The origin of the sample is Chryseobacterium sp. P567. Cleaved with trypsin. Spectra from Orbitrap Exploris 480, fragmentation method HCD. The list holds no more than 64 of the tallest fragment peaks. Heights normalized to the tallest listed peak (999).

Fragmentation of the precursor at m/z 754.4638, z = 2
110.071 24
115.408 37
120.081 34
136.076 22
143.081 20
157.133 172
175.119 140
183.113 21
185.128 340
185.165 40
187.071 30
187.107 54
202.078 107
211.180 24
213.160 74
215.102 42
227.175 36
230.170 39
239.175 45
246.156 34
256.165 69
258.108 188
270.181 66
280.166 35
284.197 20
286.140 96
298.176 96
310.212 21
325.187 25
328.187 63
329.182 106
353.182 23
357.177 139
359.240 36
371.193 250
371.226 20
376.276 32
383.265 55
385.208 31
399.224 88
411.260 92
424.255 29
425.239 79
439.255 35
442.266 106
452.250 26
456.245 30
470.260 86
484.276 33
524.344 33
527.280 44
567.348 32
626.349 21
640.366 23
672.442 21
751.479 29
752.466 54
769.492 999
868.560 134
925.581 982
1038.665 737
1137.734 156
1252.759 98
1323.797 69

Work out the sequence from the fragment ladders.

In neutral form, the 2+ precursor at m/z 754.4638 has a mass of 1506.913 Da.

From a start of water plus a proton (19.018), the y ions read from the C-terminal end:
y1 175.119: +156.101 = R
y2 246.156: +71.037 = A
y3 359.240: +113.084 = L/I
y(n) 672.442: +313.202 = residues not identified by this step
y(n) 769.492: +97.050 = P
y(n) 868.560: +99.068 = V
y(n) 925.581: +57.021 = G
y(n) 1038.665: +113.084 = L/I
y(n) 1137.734: +99.069 = V
y(n) 1252.759: +115.025 = D
y(n) 1323.797: +71.038 = A
Last y -> MH+ (whole peptide): 184.12 = possibly A + L/I (order not shown)

b series | from N-terminus | start H+ (1.007):
b2 185.128: +184.121 = possibly A + L/I (order not shown)
b3 256.165: +71.037 = A
b4 371.193: +115.028 = D
b5 470.260: +99.067 = V
b7 640.366: +170.106 = possibly A + V, or G + L/I (order not shown)

Together the steps give <184.121>ADVLGVP<313.202>LAR, with each open stretch written as its mass. Read L as L or I.

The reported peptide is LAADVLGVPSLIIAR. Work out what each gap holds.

LA accounts for the 184.121 gap (calc. 184.121).
SLI accounts for the 313.202 gap (calc. 313.200).
Its calculated mass is 1506.913 Da, and the precursor gives 1506.913.

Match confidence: 99%
What each peak is: 769.492 -> y7, 925.581 -> y9, 1038.665 -> y10, 185.128 -> b2, 371.193 -> b4, 258.108 -> internal-AAD, 157.133 -> a2, 1137.734 -> y11, 175.119 -> y1, 357.177 -> internal-AADV, 868.560 -> y8, 442.266 -> a5, 1252.759 -> y12, 286.140 -> internal-ADV, 298.176 -> internal-PSL, 411.260 -> internal-PSLI, 399.224 -> internal-ADVL, 470.260 -> b5, 213.160 -> internal-VL, 256.165 -> b3, 1323.797 -> y13, 270.181 -> internal-VLG, 328.187 -> internal-DVL, 187.107 -> internal-DV-CO, 752.466 -> y7-NH3, 215.102 -> internal-DV, 185.165 -> internal-VL-CO, 227.175 -> internal-LI, 359.240 -> y3, 280.166 -> internal-PSL-H2O, 246.156 -> y2, 524.344 -> internal-PSLII, 385.208 -> internal-DVLG, 187.071 -> internal-AD, 751.479 -> y7-H2O, 452.250 -> b5-H2O, 640.366 -> b7, 353.182 -> b4-H2O, 672.442 -> y6, 143.081 -> internal-AA